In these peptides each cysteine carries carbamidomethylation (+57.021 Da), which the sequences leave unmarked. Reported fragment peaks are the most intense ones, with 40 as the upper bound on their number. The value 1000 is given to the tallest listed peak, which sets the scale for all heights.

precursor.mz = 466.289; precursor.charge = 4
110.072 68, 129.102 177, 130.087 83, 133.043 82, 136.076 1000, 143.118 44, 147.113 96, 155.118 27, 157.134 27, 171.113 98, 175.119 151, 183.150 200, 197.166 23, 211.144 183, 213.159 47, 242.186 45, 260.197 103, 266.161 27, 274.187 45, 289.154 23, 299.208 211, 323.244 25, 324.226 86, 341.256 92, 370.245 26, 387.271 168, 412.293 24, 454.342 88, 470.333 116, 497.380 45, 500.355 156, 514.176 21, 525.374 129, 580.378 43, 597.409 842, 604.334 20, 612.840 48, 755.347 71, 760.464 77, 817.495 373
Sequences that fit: {"KLVIALCSEHKIPLIK": 0.99}
Modified residues: only the fixed ones | Elemental formula: C86H152N22O21S | Theoretical neutral mass: 1861.1223 Da | Intensity explained: 25% | Bonds covered: 8 of 15 | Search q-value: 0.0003 | Protein: 40S ribosomal protein S12 (NCU06432, Q7RV74) | Position in protein: 78-93 | Residues whose order the peaks leave open: K1-L2, C7-I12, P13-L14
Peak assignments: immonium H at 110.072 | y1-H2O at 129.102 | y1-NH3 at 130.087 | immonium C(cam) at 133.043 | y1 at 147.113 | b2 at 242.186 | y2 at 260.197 | b3-H2O at 323.244 | b3-NH3 at 324.226 | b3 at 341.256 | b4 at 454.342 | y4 at 470.333 | a5 at 497.380 | b5 at 525.374 | y10-NH3++ at 604.334 | y10++ at 612.840

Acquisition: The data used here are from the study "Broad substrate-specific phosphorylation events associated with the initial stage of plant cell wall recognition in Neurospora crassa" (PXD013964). Derived from Neurospora crassa. Recorded for this sample: strain: FGSC 2489; genotype: wild type; medium: Vogel's salts, pre-grown on 2% sucrose; treatment: D-galacturonic acid + L-rhamnose; dose: 1 mM each; time: 2 minute. Digestion of the proteins employed trypsin. Note that the instrument was Q Exactive.